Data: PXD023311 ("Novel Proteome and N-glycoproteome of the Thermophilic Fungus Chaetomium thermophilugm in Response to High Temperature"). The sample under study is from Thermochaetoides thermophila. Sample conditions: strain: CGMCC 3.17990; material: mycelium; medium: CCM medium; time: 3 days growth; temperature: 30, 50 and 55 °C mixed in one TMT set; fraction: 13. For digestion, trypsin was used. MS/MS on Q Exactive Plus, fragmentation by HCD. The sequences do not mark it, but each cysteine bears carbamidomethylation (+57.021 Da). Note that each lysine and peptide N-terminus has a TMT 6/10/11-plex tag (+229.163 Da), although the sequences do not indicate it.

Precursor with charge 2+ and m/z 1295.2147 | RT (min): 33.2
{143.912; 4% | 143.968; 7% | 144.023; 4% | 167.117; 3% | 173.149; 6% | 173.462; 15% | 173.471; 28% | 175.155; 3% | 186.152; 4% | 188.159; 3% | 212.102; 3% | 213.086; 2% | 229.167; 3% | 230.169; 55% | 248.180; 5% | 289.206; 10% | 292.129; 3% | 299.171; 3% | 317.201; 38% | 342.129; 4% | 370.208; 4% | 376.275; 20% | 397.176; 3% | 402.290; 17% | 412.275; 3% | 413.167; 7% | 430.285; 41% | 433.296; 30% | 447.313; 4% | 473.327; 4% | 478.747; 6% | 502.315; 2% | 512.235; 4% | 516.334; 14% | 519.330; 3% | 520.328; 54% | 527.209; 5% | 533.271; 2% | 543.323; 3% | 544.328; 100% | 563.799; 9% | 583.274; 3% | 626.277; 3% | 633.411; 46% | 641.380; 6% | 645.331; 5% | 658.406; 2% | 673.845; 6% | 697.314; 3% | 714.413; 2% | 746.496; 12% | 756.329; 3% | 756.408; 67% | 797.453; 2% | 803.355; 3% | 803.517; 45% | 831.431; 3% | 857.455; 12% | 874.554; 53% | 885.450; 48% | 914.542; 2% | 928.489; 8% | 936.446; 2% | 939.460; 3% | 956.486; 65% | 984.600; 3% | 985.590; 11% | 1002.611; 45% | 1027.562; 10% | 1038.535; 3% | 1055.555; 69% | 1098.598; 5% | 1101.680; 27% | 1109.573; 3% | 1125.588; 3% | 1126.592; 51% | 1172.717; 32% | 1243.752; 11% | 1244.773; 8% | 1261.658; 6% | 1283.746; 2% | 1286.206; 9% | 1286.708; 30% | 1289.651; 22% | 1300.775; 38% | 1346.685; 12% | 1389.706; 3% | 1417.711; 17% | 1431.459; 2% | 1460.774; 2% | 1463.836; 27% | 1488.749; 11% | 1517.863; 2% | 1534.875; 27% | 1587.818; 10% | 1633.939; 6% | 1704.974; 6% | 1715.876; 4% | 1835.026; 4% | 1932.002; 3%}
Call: SINPDEAVAYGAAVQAGILSGK
Assignment confidence: near certain
Next best: none
Elemental formula: C109[13C]8H191N27[15N]2O36; Error: -2.6 ppm; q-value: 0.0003; Protein match: Ribosome-associated molecular chaperone SSB1 (SSB1, G0SCU5); Organism: Chaetomium thermophilum; Observed mass: 2588.415 Da
Peak assignments: 376.275: y(1), 433.296: y(2), 520.328: y(3), 633.411: y(4), 746.496: y(5), 803.517: y(6), 874.554: y(7), 1002.611: y(8), 1101.680: y(9), 1172.717: y(10), 1243.752: y(11), 1300.775: y(12), 1463.836: y(13), 1534.875: y(14), 1633.939: y(15), 1704.974: y(16), 317.201: b(1), 430.285: b(2), 544.328: b(3), 641.380: b(4), 756.408: b(5), 885.450: b(6), 956.486: b(7), 1055.555: b(8), 1126.592: b(9), 1289.651: b(10), 1346.685: b(11), 1417.711: b(12), 1488.749: b(13), 1587.818: b(14), 1715.876: b(15), 502.315: y(3)-H2O, 984.600: y(8)-H2O, 985.590: y(8)-NH3, 1283.746: y(12)-NH3, 412.275: b(2)-H2O, 939.460: b(7)-NH3, 1038.535: b(8)-NH3, 1109.573: b(9)-NH3, 289.206: a(1), 402.290: a(2), 516.334: a(3), 857.455: a(6), 928.489: a(7), 1027.562: a(8), 1098.598: a(9), 1261.658: a(10), 1286.206: parent-H2O^2, 1286.708: parent-NH3^2, 212.102: int(NP), 213.086: int(PD), 292.129: int(AYG), 299.171: int(AVQ), 342.129: int(PDE), 370.208: int(AAVQ), 413.167: int(PDEA), 512.235: int(PDEAV), 583.274: int(PDEAVA), 230.169: cleaved tag